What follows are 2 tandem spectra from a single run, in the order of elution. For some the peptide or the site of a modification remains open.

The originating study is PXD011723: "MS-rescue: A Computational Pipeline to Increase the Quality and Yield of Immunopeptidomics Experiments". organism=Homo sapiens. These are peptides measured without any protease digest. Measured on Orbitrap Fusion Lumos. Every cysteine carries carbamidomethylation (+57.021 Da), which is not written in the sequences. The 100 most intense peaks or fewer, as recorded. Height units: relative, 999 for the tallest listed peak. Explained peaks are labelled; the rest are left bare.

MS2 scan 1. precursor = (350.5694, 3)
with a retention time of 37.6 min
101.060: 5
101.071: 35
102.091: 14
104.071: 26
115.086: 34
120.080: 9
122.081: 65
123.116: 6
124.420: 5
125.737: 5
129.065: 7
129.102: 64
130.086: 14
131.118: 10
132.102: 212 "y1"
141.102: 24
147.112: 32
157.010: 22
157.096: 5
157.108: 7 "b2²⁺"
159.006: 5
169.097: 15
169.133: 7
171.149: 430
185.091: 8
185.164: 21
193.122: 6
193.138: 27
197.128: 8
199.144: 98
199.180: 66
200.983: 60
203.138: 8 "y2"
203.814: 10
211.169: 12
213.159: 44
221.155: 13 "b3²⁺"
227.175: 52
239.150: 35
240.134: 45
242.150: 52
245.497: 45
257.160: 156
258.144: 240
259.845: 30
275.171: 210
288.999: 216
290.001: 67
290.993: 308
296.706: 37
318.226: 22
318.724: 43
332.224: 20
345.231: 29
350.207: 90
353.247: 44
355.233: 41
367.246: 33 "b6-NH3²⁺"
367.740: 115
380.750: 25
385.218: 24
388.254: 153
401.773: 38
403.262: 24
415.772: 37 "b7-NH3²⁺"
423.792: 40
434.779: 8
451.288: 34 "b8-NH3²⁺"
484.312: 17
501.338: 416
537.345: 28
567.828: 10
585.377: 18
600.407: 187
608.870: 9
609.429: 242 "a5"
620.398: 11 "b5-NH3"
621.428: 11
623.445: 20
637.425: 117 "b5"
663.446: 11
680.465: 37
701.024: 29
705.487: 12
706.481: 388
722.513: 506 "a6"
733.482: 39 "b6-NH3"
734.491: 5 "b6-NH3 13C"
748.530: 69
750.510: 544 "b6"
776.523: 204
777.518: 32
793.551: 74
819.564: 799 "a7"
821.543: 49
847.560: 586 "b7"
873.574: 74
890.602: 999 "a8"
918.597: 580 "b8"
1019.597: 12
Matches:
* RRKPVLPAL (moderate)

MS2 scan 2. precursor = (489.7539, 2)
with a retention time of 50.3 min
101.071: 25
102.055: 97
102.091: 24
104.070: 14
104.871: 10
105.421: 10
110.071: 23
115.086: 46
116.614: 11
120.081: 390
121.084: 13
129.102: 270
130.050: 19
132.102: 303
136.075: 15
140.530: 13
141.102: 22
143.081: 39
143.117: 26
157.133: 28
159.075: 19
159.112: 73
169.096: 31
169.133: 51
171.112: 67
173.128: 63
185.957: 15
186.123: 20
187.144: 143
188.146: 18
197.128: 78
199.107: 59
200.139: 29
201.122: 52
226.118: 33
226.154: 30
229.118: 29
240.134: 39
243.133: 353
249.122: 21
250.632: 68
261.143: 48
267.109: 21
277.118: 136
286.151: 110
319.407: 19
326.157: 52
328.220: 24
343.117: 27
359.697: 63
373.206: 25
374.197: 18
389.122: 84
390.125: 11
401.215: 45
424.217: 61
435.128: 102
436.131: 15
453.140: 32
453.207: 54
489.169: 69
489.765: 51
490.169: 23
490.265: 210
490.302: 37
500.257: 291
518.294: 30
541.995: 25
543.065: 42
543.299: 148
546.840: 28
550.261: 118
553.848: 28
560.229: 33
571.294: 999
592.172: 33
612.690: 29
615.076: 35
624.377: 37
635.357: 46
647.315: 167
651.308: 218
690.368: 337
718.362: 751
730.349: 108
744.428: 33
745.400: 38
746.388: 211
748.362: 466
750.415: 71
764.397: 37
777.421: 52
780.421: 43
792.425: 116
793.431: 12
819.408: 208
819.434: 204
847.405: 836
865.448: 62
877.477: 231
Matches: unidentified